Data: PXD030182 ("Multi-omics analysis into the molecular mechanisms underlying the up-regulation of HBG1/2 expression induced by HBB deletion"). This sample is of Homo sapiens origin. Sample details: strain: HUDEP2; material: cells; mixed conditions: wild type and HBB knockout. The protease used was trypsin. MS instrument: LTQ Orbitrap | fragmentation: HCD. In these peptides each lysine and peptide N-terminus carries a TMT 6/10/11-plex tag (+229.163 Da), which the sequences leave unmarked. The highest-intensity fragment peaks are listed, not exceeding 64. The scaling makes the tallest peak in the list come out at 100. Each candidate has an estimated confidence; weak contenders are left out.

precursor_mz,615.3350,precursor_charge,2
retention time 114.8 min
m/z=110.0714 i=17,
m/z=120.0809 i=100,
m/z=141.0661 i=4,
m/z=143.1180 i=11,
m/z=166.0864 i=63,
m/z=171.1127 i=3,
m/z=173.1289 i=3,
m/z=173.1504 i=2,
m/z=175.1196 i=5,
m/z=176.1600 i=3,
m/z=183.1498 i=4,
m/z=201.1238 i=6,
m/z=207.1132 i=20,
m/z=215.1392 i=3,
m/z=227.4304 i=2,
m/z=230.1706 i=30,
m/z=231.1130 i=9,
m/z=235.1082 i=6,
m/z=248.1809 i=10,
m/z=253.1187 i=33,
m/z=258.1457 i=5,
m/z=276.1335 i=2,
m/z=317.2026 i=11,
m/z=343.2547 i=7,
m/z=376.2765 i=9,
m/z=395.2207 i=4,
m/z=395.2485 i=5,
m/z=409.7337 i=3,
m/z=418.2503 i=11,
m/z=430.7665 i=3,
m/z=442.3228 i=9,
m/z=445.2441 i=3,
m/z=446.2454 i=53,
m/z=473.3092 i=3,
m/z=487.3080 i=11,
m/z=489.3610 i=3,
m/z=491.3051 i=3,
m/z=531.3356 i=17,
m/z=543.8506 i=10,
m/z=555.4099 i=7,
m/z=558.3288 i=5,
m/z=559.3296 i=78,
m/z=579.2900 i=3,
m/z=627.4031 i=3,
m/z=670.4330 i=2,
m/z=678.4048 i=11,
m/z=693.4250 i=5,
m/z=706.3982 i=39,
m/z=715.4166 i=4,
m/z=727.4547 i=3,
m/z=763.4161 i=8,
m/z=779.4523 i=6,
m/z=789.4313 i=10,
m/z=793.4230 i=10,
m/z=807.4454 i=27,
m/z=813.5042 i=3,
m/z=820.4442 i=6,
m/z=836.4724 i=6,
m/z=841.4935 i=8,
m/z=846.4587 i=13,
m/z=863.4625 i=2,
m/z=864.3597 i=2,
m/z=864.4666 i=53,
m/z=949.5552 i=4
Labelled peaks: [(166.0864, "y1"), (253.1187, "y2"), (317.2026, "b1"), (446.2454, "b2"), (559.3296, "b3"), (706.3982, "b4"), (807.4454, "b5"), (864.4666, "b6"), (235.1082, "y2-H2O"), (789.4313, "b5-H2O"), (846.4587, "b6-H2O"), (418.2503, "a2"), (531.3356, "a3"), (678.4048, "a4"), (779.4523, "a5"), (836.4724, "a6"), (143.1180, "int. GI-CO"), (171.1127, "int. GI"), (173.1289, "int. IS-CO"), (201.1238, "int. IS"), (258.1457, "int. GIS"), (120.0809, "immonium F"), (230.1706, "cleaved tag")]
Candidate: SELFTGISF
Match confidence: 99%
Formula: C55[13C]4H89N10[15N]O17 | Calculated monoisotopic mass: 1228.6542 Da | Mass error: +1.0 ppm | Bond coverage: 8 of 8 | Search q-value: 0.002 | Protein: GDP-fucose protein O-fucosyltransferase 1 (POFUT1, Q9H488) | Location: 162-170 | Measured neutral mass: 1228.655 Da | Termini: one end was not made by the enzyme